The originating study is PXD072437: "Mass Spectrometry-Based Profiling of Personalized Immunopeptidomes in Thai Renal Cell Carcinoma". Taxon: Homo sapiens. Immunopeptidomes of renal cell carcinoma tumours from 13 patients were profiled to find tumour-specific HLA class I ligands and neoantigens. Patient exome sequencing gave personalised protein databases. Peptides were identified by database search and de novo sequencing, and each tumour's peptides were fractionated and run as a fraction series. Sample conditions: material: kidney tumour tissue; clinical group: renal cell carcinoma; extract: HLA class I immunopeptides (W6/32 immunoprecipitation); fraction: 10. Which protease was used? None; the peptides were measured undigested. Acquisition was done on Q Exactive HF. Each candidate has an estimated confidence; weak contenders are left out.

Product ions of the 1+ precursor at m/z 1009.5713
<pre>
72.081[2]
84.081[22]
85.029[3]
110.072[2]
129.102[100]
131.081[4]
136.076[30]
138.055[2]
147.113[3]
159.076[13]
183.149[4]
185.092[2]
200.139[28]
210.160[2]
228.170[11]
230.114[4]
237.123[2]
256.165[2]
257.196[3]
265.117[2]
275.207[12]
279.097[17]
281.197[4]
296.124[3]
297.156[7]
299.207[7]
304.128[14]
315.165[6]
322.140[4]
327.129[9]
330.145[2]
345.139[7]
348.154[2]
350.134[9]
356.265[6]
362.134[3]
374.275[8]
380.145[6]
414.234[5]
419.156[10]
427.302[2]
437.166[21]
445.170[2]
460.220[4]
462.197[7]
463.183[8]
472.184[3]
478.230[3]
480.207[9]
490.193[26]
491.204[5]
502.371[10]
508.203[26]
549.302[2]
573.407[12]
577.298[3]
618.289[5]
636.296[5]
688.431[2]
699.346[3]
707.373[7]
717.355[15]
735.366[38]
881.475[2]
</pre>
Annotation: 147.113 -> y1, 275.207 -> y2, 374.275 -> y3, 502.371 -> y4, 573.407 -> y5, 688.431 -> y6, 159.076 -> b2, 322.140 -> b3, 437.166 -> b4, 508.203 -> b5, 636.296 -> b6, 735.366 -> b7, 129.102 -> y1-H2O, 257.196 -> y2-H2O, 356.265 -> y3-H2O, 419.156 -> b4-H2O, 490.193 -> b5-H2O, 618.289 -> b6-H2O, 717.355 -> b7-H2O, 131.081 -> a2, 480.207 -> a5, 707.373 -> a7, 200.139 -> internal-AK, 228.170 -> internal-KV, 237.123 -> internal-TY-CO, 265.117 -> internal-TY, 279.097 -> internal-YD, 299.207 -> internal-AKV, 315.165 -> internal-DAK, 350.134 -> internal-YDA, 362.134 -> internal-TYD-H2O, 380.145 -> internal-TYD, 414.234 -> internal-DAKV, 427.302 -> internal-AKVK, 478.230 -> internal-YDAK, 72.081 -> V immonium, 84.081 -> K-NH3 immonium, 136.076 -> Y immonium
Peptide: GTYDAKVKK (high, 99%)
Mods: none | Calculated monoisotopic mass: 1008.5604 Da | Error: +3.6 ppm | Explained intensity: 82% | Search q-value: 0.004 | Protein's organism: Homo sapiens | Observed mass: 1008.564 Da | Order not shown by the fragments: G1-T2